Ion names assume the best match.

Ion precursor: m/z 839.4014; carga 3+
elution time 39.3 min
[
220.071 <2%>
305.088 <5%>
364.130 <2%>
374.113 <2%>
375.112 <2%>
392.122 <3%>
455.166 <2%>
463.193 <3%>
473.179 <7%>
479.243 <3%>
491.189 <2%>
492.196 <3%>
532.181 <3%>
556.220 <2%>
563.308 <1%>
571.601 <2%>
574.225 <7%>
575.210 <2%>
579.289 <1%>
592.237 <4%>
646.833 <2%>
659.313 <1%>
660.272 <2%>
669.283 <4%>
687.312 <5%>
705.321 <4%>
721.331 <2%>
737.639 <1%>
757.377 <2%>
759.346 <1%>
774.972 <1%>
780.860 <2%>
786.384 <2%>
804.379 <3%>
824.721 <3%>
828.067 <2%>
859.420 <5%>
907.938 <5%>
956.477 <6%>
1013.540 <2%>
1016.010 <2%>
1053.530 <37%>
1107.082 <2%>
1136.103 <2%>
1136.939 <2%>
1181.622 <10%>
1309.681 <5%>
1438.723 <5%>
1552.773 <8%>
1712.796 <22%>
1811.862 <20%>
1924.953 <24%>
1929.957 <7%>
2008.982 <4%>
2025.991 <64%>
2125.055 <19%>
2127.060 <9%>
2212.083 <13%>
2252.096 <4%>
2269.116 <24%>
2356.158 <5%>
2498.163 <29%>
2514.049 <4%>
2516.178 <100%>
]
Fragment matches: 859.42 -> y8 | 956.48 -> y9 +P | 1053.53 -> y10 +P | 1181.62 -> y11 +K | 1309.68 -> y12 +Q | 1438.72 -> y13 +E | 1552.77 -> y14 +N | 1712.80 -> y15 +C(cam) | 1811.86 -> y16 +V | 1924.95 -> y17 +L | 2025.99 -> y18 +T | 2125.06 -> y19 +V | 2212.08 -> y20 +S | 2269.12 -> y21 +G | 2356.16 -> y22 +S | 305.09 -> b3 +C(cam)SG | 392.12 -> b4 +S | 491.19 -> b5 +V | 592.24 -> b6 +T | 705.32 -> b7 +L | 804.38 -> b8 +V | 780.86 -> b14^2+ | 646.83 -> y12-17^2+ | 2008.98 -> y18-17 | 2252.10 -> y21-17 | 374.11 -> b4-18 | 473.18 -> b5-18 | 574.23 -> b6-18 | 687.31 -> b7-18 | 786.38 -> b8-18 | 220.07 -> a2 | 364.13 -> a4 | 463.19 -> a5 | 2516.18 -> parent | 532.18 -> int C(cam)NEQ
Ranking:
1. C(cam)SGSVTLVC(cam)NEQKPPPNSDLTGR: high
Monoisotopic mass: 2515.1795 Da
Precursor mass error: +1.1 ppm
Matched intensity: 81%
Cleavages seen: 15 of 22
Neutral mass: 2515.182 Da
Order not fixed by the main ion series: P16-R23

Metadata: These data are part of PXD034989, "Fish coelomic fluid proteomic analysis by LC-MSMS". Proteolytic enzyme: trypsin. The mass spectrometer used for acquisition was timsTOF Pro.